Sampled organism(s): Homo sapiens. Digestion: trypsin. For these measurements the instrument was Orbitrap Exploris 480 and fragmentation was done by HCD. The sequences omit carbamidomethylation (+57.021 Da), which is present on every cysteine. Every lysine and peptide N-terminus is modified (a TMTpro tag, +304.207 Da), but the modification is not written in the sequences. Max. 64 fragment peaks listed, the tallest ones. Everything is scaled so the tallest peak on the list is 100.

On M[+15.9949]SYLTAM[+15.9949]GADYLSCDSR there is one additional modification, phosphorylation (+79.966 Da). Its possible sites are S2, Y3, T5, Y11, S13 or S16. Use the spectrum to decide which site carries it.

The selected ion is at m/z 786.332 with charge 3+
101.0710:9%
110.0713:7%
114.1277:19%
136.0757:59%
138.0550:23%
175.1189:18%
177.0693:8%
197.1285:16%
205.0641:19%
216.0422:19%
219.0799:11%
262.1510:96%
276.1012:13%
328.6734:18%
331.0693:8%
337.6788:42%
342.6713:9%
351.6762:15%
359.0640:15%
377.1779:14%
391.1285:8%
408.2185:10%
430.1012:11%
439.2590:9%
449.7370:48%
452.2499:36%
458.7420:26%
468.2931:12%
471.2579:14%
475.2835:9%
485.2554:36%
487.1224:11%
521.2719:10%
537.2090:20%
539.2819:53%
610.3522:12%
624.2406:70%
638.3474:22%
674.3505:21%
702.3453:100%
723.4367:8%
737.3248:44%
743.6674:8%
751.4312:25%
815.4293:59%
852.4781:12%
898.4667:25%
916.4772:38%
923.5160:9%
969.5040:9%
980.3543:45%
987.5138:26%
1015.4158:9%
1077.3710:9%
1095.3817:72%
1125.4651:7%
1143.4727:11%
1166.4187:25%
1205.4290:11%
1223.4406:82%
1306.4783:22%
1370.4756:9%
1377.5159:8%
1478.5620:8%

Agreement with y5+ at 624.2406 and y6+ at 737.3248 is found for Y11 but not for S13. What is seen for y2+ at 262.1510, y5+ at 624.2406 and y6+ at 737.3248 fits Y11 and does not fit S16. The evidence from y7+ at 980.3543, y8+ at 1095.3817 and y10+ at 1223.4406 fits Y11 and not T5. The position is Y11, as in M[+15.9949]SYLTAM[+15.9949]GADY[+79.9663]LSCDSR.

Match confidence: 0.99
Assignments:
imm Y 136.08
y1+ 175.12
int(M[+15.9949]G-CO) 177.07
int(M[+15.9949]G) 205.06
imm Y(ph) 216.04
int(AM[+15.9949]) 219.08
y2+ 262.15
int(AM[+15.9949]G) 276.10
int(DY[+79.9663]-CO) 331.07
int(DY[+79.9663]) 359.06
y3+ 377.18
int(M[+15.9949]GAD) 391.13
int(ADY[+79.9663]) 430.10
b1+ 452.25
b2-CH4SO+ 475.28
int(GADY[+79.9663]) 487.12
b2-H2O+ 521.27
y4+ 537.21
b2+ 539.28
y5+ 624.24
b3-CH4SO+ 638.35
a3+ 674.35
b3+ 702.35
y6+ 737.32
b4-CH4SO+ 751.43
b4+ 815.43
b5-CH4SO+ 852.48
b5-H2O+ 898.47
b5+ 916.48
b6-CH4SO+ 923.52
b6-H2O+ 969.50
y7+ 980.35
b6+ 987.51
y8-H2O+ 1077.37
y8+ 1095.38
y9+ 1166.42
y10-H2O+ 1205.43
y10+ 1223.44
y11-CH4SO+ 1306.48
y11+ 1370.48
y12-CH4SO+ 1377.52
y13-CH4SO+ 1478.56